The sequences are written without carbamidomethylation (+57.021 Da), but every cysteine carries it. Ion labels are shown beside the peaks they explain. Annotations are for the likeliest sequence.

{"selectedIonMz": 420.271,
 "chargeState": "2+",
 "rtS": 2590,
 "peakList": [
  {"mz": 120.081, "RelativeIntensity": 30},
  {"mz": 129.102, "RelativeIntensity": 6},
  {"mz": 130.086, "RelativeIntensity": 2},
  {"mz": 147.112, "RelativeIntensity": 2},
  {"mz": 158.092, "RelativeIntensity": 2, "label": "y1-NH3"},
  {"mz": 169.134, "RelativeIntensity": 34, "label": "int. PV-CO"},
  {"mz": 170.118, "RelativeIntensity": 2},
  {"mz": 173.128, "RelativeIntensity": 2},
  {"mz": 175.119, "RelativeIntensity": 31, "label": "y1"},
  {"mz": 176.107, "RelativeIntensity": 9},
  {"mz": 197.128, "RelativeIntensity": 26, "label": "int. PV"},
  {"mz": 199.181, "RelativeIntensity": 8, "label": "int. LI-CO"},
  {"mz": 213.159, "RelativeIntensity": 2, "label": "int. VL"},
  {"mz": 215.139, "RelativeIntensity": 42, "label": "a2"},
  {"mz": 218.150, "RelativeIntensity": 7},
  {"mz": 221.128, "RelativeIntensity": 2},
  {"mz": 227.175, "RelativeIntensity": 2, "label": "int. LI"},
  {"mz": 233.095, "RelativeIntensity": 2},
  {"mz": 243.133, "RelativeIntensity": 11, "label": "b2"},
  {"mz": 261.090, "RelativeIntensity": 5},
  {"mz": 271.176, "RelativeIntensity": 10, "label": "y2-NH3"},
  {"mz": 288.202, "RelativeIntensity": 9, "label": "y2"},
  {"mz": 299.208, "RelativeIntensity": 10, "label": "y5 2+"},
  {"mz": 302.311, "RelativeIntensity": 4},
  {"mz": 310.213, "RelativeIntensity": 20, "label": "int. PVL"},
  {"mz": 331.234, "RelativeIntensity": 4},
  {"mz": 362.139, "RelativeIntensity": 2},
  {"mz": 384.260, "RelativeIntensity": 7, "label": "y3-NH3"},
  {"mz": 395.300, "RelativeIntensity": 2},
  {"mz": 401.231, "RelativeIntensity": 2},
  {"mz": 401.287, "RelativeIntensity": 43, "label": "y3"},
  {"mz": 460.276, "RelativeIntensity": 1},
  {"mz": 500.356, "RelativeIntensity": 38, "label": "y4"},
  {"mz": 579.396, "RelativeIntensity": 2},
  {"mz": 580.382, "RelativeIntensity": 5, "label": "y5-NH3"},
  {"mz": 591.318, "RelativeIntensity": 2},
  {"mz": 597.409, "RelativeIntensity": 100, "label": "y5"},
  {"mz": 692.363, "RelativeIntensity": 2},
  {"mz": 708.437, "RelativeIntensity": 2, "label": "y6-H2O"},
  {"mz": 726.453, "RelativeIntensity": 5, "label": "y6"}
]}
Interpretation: IEPVLIR (prob. 95%)
Bonds covered: 6 of 6
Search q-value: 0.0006
Order not shown by the fragments: none
Likely co-fragmented peptide: FTMELAK (2+), giving 147.112 -> y1, 218.150 -> y2, 331.234 -> y3, 460.276 -> y4, 591.318 -> y5, 692.363 -> y6

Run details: Material from Mus musculus was analysed. Sample details: material: prostate; treatment: untreated; time: 8 weeks. The proteins underwent trypsin digestion. Fragmentation was carried out by HCD, with Q Exactive as the instrument.